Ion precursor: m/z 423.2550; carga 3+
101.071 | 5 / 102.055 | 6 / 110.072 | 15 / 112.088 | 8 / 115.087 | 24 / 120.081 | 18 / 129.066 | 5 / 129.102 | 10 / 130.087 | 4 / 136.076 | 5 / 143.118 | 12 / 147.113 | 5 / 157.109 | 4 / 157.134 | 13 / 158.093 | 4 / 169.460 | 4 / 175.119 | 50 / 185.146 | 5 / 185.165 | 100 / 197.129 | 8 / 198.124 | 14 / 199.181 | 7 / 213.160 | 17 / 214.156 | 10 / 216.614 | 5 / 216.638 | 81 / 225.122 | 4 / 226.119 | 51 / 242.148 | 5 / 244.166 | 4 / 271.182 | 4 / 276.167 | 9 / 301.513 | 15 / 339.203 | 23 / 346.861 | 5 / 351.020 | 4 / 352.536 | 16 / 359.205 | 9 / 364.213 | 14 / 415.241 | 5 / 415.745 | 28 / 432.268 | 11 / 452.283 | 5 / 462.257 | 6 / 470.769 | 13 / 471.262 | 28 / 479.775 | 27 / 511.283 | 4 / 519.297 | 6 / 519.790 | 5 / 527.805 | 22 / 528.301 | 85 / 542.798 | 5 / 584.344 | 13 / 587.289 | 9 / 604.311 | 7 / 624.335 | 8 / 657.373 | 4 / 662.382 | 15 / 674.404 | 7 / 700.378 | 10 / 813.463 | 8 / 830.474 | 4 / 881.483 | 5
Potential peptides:
#1 VLPQLLGDTRR [99%]
Modified residues: none
Chemical formula: C55H98N18O16
Calculated mass: 1266.7408 Da
Share of listed intensity explained: 69%
Cleavages seen: 7 of 10
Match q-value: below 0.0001
Species: Streptomyces peucetius
Order not fixed by the main ion series: V1-L2, G7-D8, T9-R10
Peak assignments:
- 101.07: imm(Q)
- 112.09: imm(R-NH3)
- 157.11: y1-H2O
- 158.09: y1-NH3
- 175.12: y1
- 185.17: a2
- 198.12: int. PQ-CO
- 213.16: b2
- 214.16: int. QL-CO
- 216.64: y3(2+)
- 226.12: int. PQ
- 242.15: int. QL
- 339.20: int. LPQ
- 352.54: y9(3+)
- 359.21: y6(2+)
- 415.24: y3-NH3
- 415.75: y7(2+)
- 432.27: y3
- 452.28: int. LPQL
- 470.77: y8-H2O(2+)
- 471.26: y8-NH3(2+)
- 479.78: y8(2+)
- 519.30: y9-H2O(2+)
- 519.79: y9-NH3(2+)
- 528.30: y9(2+)
- 587.29: y5-NH3
- 604.31: y5
- 624.34: int. PQLLGD
- 700.38: y6-NH3
- 813.46: y7-NH3

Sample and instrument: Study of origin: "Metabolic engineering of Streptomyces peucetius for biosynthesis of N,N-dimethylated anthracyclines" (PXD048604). This one is from Streptomyces peucetius subsp. caesius. Protein cleavage by trypsin. Acquisition details: instrument Q Exactive HF, fragmentation HCD.